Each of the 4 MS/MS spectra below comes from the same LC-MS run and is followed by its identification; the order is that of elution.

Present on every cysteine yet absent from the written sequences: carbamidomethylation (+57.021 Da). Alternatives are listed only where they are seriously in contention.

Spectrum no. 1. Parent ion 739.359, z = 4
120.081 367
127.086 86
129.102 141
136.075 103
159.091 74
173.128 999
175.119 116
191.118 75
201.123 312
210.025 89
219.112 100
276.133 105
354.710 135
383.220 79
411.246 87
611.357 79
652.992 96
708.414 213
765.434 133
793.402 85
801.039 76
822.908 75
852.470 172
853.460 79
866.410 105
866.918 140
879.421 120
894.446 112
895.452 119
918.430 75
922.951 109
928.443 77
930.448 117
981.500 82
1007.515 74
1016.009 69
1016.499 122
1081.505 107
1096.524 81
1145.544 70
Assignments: y1+ 175.12, y3+ 411.25, y5+ 611.36, y6+ 708.41, y6++ 354.71, y7+ 765.43, y7++ 383.22, y8+ 852.47, y9+ 981.50, y10+ 1096.52, y14++ 822.91, y15++ 866.41, y16++ 922.95, y17++ 1016.01, y18++ 1081.51, y19++ 1145.54, y23+++ 918.43, b2+ 201.12, a2+ 173.13, FQ internal 276.13, Imm-F 120.08, Imm-Y 136.08, Imm-W 159.09, y15++ iso1 866.92
Proposed sequence: SLSTFQQMWISKQEYDESGPSIVHR isolated at M+1 [90%]
Chemical formula: C130H197N35O42S
Monoisotopic mass: 2952.4076 Da
Cleavages seen: 15 of 24

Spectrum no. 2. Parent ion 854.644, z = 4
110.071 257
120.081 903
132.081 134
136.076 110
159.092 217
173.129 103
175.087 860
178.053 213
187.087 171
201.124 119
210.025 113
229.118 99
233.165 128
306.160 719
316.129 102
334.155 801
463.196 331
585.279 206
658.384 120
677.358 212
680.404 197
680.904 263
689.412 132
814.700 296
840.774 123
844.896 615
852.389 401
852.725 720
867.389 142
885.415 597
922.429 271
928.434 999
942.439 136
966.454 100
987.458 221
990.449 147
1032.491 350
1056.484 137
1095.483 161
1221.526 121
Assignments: y5+ 658.38, y9+ 1032.49, y10++ 585.28, y15++ 844.90, y18++ 987.46, y22++ 1221.53, y22+++ 814.70, y23+++ 852.39, y24+++ 885.42, y25+++ 928.43, y26+++ 990.45, b23+++ 852.73, IS-CO internal 173.13, IS internal 201.12, EV internal 229.12, FW-CO internal 306.16, WE internal 316.13, FW internal 334.16, FWE internal 463.20, Imm-H 110.07, Imm-F 120.08, Imm-Y 136.08, Imm-W 159.09
Proposed sequence: [Carbamyl]-GAKFWEVISDEHGIDPTGTYHGDSDLQLER [90%]
Chemical formula: C149H219N41O52
Monoisotopic mass: 3414.5753 Da
Cleavages seen: 11 of 29

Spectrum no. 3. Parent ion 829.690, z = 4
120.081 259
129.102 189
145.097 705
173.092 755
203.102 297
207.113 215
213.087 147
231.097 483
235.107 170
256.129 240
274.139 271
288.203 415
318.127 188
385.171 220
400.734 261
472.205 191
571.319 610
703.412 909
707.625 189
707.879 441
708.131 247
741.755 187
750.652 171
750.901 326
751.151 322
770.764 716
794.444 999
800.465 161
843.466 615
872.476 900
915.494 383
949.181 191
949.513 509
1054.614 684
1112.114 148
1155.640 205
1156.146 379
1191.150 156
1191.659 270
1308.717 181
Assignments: y2+ 288.20, y5+ 571.32, y7+ 800.47, y7++ 400.73, y8+ 915.49, y19++ 1054.61, y19+++ 703.41, y20+++ 741.76, y21++ 1155.64, y21+++ 770.76, y22+++ 794.44, y23+++ 843.47, y24+++ 872.48, y26+++ 949.18, TA-CO internal 145.10, TA internal 173.09, TE-CO internal 203.10, SF-CO internal 207.11, DP internal 213.09, TE internal 231.10, SF internal 235.11, TAT-H2O internal 256.13, TAT internal 274.14, TES internal 318.13, Imm-F 120.08, y26+++ iso1 949.51, y21++ iso1 1156.15
Proposed sequence: [Carbamyl]-VRTATESFASDPILYRPVAVALDTKGPEIR [90%]
Chemical formula: C147H239N41O46
Monoisotopic mass: 3314.7623 Da
Cleavages seen: 11 of 29
Source protein: Pyruvate kinase PKM (PKM, P14618)

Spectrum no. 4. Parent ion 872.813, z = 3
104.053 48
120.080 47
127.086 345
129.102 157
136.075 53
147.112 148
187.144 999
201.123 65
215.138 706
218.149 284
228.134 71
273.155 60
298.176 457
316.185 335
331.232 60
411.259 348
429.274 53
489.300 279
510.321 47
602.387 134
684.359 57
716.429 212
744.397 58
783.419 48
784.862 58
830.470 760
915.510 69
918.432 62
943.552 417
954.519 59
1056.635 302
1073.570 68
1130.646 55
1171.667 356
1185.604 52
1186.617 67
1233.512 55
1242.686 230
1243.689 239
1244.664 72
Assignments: y1+ 147.11, y2+ 218.15, y3+ 331.23, y5+ 489.30, y6+ 602.39, y7+ 716.43, y8+ 830.47, y9+ 943.55, y10+ 1056.64, y11+ 1171.67, y12+ 1242.69, b2+ 215.14, b3+ 316.19, b4+ 429.27, y1-H2O+ 129.10, y2-NH3+ 201.12, b3-H2O+ 298.18, b4-H2O+ 411.26, b5-H2O+ 510.32, b8-H2O+ 783.42, b12-H2O+ 1185.60, a2+ 187.14, IN internal 228.13, TK[Carbamyl] internal 273.16, Imm-M 104.05, b12-H2O+ iso1 1186.62, y12+ iso1 1243.69
Proposed sequence: TLTIVDTGIGMTK[Carbamyl]ADLINNLGTIAK [99%]
Chemical formula: C113H198N30O38S
Monoisotopic mass: 2615.4204 Da
Cleavages seen: 14 of 24

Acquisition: The sample under study is from Homo sapiens. Sample details: material: UPS1 protein standard spike-in; dose: 100 fmol UPS1; method: Q Exactive shotgun LC-MS/MS. The data were collected using HCD fragmentation.